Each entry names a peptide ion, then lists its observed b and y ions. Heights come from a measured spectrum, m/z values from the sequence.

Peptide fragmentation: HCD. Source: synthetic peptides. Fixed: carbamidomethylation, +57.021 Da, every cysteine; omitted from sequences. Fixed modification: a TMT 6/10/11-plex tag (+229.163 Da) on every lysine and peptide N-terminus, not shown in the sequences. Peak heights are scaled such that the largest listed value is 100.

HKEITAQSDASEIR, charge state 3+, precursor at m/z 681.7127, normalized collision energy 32
175.119 / 48 y1
288.203 / 97 y2
362.747 / 16 b2^2+
367.229 / 12 b1
427.268 / 59 b3^2+
483.810 / 47 b4^2+
534.334 / 29 b5^2+
569.853 / 19 b6^2+
575.315 / 56 y5
633.882 / 24 b7^2+
677.398 / 14 b8^2+
734.912 / 95 b9^2+
770.430 / 19 b10^2+
813.946 / 22 b11^2+
838.954 / 30 y13^2+
878.468 / 100 b12^2+
905.432 / 19 y8
935.010 / 29 b13^2+
976.469 / 20 y9
1077.517 / 27 y10
1190.601 / 8 y11
1319.644 / 7 y12

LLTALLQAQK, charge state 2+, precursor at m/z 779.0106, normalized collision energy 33
343.254 / 100 b1
376.276 / 47 y1
456.338 / 76 b2
504.334 / 49 y2
557.386 / 56 b3
575.371 / 68 y3
628.423 / 70 b4
703.430 / 58 y4
741.507 / 84 b5
816.514 / 66 y5
854.591 / 47 b6
929.598 / 45 y6
982.650 / 39 b7
1000.635 / 53 y7
1053.687 / 22 b8
1101.683 / 70 y8
1214.767 / 43 y9

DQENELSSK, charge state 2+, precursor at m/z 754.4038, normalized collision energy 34
345.197 / 100 b1
376.276 / 42 y1
463.308 / 52 y2
473.256 / 42 b2
550.340 / 84 y3
602.298 / 56 b3
663.424 / 71 y4
716.341 / 26 b4
792.466 / 20 y5
845.384 / 77 b5
906.509 / 54 y6
958.468 / 47 b6
1035.552 / 27 y7
1045.500 / 31 b7
1132.532 / 10 b8
1163.611 / 32 y8

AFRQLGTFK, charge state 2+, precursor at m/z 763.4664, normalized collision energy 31
301.207 / 38 b1
376.276 / 100 y1
448.276 / 24 b2
523.344 / 35 y2
539.832 / 10 y7^2+
575.832 / 14 b8^2+
604.377 / 66 b3
613.366 / 17 y8^2+
624.392 / 21 y3
681.413 / 51 y4
732.435 / 51 b4
794.497 / 44 y5
845.519 / 14 b5
902.541 / 12 b6
922.556 / 54 y6
1003.589 / 20 b7
1078.657 / 11 y7
1150.657 / 32 b8
1225.725 / 12 y8

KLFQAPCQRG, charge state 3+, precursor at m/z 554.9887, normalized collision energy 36
232.140 / 3 y2
294.218 / 29 b1^2+
309.145 / 8 y5^2+
350.760 / 27 b2^2+
360.199 / 6 y3
424.294 / 46 b3^2+
488.323 / 94 b4^2+
520.230 / 9 y4
523.842 / 100 b5^2+
572.368 / 3 b6^2+
587.428 / 8 b1
617.282 / 69 y5
652.383 / 20 b7^2+
688.320 / 43 y6
700.512 / 4 b2
716.413 / 11 b8^2+
816.378 / 39 y7
847.581 / 5 b3
963.447 / 31 y8
975.639 / 6 b4
1046.676 / 7 b5
1076.531 / 28 y9

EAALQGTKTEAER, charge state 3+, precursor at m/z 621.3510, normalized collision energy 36
175.119 / 66 y1
304.162 / 4 y2
359.213 / 26 b1
375.199 / 32 y3
430.250 / 16 b2
481.777 / 2 y6^2+
501.287 / 49 b3
504.241 / 4 y4
532.301 / 3 y7^2+
560.812 / 19 y8^2+
605.289 / 8 y5
614.371 / 42 b4
624.841 / 19 y9^2+
629.382 / 31 b8^2+
679.906 / 15 b9^2+
681.383 / 14 y10^2+
716.901 / 26 y11^2+
742.430 / 17 b5
744.427 / 66 b10^2+
752.420 / 57 y12^2+
779.946 / 26 b11^2+
799.451 / 8 b6
844.467 / 100 b12^2+
900.499 / 2 b7
1120.616 / 14 y8
1248.675 / 8 y9
1361.759 / 3 y10

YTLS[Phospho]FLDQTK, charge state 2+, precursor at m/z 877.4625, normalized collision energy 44
376.276 / 83 y1
393.234 / 100 b1
477.323 / 41 y2
494.281 / 72 b2
605.382 / 51 y3
607.365 / 17 b3
720.409 / 21 y4
833.493 / 6 y5

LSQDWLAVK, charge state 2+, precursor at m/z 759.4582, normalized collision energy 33
343.254 / 48 b1
376.276 / 77 y1
430.286 / 19 b2
475.344 / 36 y2
546.381 / 51 y3
558.345 / 15 b3
659.465 / 25 y4
673.372 / 100 b4
845.545 / 54 y5
859.451 / 22 b5
960.572 / 10 y6
972.535 / 24 b6
1043.572 / 28 b7
1088.630 / 7 y7
1142.641 / 17 b8
1175.662 / 21 y8

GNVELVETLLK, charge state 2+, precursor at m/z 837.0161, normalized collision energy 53
287.192 / 50 b1
376.276 / 26 y1
401.235 / 100 b2
489.360 / 9 y2
500.303 / 39 b3
602.444 / 2 y3
629.346 / 81 b4
703.492 / 1 y4
742.430 / 23 b5
841.498 / 6 b6
970.541 / 4 b7